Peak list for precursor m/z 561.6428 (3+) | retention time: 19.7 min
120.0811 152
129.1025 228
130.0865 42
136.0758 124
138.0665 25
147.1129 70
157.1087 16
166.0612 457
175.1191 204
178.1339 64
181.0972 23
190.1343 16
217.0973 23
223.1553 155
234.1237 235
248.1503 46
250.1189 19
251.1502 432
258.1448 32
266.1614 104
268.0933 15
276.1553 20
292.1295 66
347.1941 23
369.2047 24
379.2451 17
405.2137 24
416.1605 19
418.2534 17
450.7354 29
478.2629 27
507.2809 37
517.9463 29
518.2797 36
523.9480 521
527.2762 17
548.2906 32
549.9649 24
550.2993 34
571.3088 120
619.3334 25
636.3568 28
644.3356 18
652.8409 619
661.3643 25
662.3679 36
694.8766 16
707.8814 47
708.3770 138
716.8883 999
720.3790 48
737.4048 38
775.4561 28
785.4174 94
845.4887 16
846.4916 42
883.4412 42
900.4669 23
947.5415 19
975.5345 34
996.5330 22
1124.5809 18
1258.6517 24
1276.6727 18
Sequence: IHKYQLYTAFSRR
Match confidence: 99%
PTMs: none; Calculated mass: 1681.9053 Da; Mass error: +0.8 ppm; Intensity explained: 71%; Bonds covered: 10 of 12; Protein match: Porin (MXAN_3553, Q1D6H7); Location: 217-229; Taxon: Myxococcus xanthus; Precursor neutral mass: 1681.907 Da
Labelled peaks:
716.89 → y11²⁺
652.84 → y10²⁺
523.95 → y12³⁺
251.15 → b2
175.12 → y1
223.16 → a2
120.08 → immonium F
708.38 → y11-NH3²⁺
136.08 → immonium Y
571.31 → y9²⁺
266.16 → int HK
785.42 → y12²⁺
292.13 → int YQ
720.38 → y6-NH3
707.88 → y11-H2O²⁺
883.44 → y7-NH3
737.40 → y6
507.28 → y8²⁺
548.29 → y4-NH3
450.74 → y7²⁺
636.36 → y5
478.26 → y11³⁺
619.33 → y5-NH3
405.21 → int YQL
369.20 → y6²⁺
900.47 → y7
996.53 → y8-NH3
1124.58 → y9-NH3
379.25 → b3
418.25 → y3
157.11 → y1-H2O

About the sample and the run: Taxonomy: Myxococcus xanthus DK 1622. Sample conditions: strain: DK1622 derivative. Digestion enzyme: trypsin. The instrument used was Q Exactive.